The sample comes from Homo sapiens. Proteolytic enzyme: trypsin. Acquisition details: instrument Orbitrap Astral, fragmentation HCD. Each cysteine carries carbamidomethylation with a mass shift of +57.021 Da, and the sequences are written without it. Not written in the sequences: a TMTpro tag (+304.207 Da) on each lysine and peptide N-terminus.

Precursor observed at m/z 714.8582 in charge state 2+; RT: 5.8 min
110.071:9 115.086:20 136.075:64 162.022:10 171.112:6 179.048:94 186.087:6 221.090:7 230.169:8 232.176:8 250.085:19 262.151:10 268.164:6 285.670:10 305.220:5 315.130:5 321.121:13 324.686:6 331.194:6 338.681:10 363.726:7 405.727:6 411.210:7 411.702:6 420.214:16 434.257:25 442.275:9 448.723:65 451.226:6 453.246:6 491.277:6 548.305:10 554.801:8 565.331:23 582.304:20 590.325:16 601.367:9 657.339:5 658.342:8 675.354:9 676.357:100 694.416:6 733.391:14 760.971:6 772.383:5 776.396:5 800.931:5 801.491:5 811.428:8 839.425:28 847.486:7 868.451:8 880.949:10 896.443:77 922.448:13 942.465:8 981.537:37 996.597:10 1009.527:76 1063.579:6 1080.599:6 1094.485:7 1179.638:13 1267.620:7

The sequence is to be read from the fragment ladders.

The precursor at m/z 714.8582 with charge 2+ has a neutral mass of 1427.702 Da.

The y series goes from the C-terminus, and its starting value is water plus a proton (19.018):
y1 179.048: +160.030 = C(+57.02)
y2 250.085: +71.037 = A
y3 321.121: +71.036 = A
MH+ minus the last y ion: 1107.59 = a gap (residues unknown)

b ions, from the N-terminus, starting at a proton (1.007):
b1 434.257: +433.250 = E with the terminal +304.21
b2 491.277: +57.020 = G
b3 548.305: +57.028 = G
b4 676.357: +128.052 = Q
b5 839.425: +163.068 = Y
b6 896.443: +57.018 = G
b7 1009.527: +113.084 = L/I
b9 1179.638: +170.111 = tentatively A + V, or G + L/I, order unknown
MH+ less water exceeds the last b ion by 231.06, corresponding to tentatively A + C(+57.02), order unknown

From b 1009.527, y 321.121 and the neutral mass: 99.07 = V

EGGQYGLVAAC matches; calculated mass 1427.704 Da. The mass differences alone cannot distinguish L from I.

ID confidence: near certain
Assigned peaks: Imm-Y (136.08), internal GL (171.11), y_1 (179.05), internal GQ (186.09), internal YG (221.09), y_2 (250.09), y_3 (321.12), b_1 (434.26), b_2 (491.28), b_3 (548.31), b_4-H2O (658.34), b_4 (676.36), a_5 (811.43), b_5 (839.43), a_6 (868.45), b_6 (896.44), a_7 (981.54), b_7 (1009.53), b_9 (1179.64)